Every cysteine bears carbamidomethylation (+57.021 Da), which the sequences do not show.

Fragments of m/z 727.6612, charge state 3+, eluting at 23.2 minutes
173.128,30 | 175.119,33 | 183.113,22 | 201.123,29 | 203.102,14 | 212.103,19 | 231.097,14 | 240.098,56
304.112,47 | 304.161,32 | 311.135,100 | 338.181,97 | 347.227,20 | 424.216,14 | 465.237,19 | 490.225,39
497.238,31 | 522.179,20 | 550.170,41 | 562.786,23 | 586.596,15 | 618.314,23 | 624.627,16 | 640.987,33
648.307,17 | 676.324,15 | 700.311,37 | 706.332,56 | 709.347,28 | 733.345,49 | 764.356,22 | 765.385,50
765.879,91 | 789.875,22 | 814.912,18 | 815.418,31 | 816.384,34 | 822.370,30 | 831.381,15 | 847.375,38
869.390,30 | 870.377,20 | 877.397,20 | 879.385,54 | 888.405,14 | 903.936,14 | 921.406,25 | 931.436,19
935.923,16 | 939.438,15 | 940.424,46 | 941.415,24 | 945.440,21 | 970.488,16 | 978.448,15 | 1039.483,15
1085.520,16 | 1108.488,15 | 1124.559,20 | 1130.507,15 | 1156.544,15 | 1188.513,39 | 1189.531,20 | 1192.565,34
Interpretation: [Gln->pyro-Glu]-QQALDDKYQDLM[Oxidation]DKGEER
Match confidence: 0.99
PTMs: cyclisation to pyroglutamate on the N-terminus and oxidation on M12
Formula: C90H141N25O36S
Error: -3.4 ppm
Explained intensity: 39%
Backbone bonds with an ion: 13 of 17
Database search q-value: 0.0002
Neutral mass: 2179.962 Da
Fragment assignments: 175.12 [y1] | 212.10 [a2] | 240.10 [b2] | 304.16 [y2] | 311.14 [b3] | 424.22 [b4] | 465.24 [y8-CH4SO++] | 490.23 [y4] | 497.24 [y8++] | 618.31 [y5] | 700.31 [y11++] | 706.33 [precursor-CH4SO+++] | 733.35 [y6] | 764.36 [y12++] | 816.38 [y7-CH4SO] | 870.38 [y14-H2O++] | 879.39 [y14++] | 935.92 [y15++] | 945.44 [b8] | 1108.49 [y9] | 1188.51 [b10]

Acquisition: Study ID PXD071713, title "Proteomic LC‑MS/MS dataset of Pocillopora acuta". Sample organism: Pocillopora acuta. Sample details: material: whole larvae (pool of 10); time: stage 4 settler. enzyme=trypsin. Instrument: Q Exactive HF, HCD.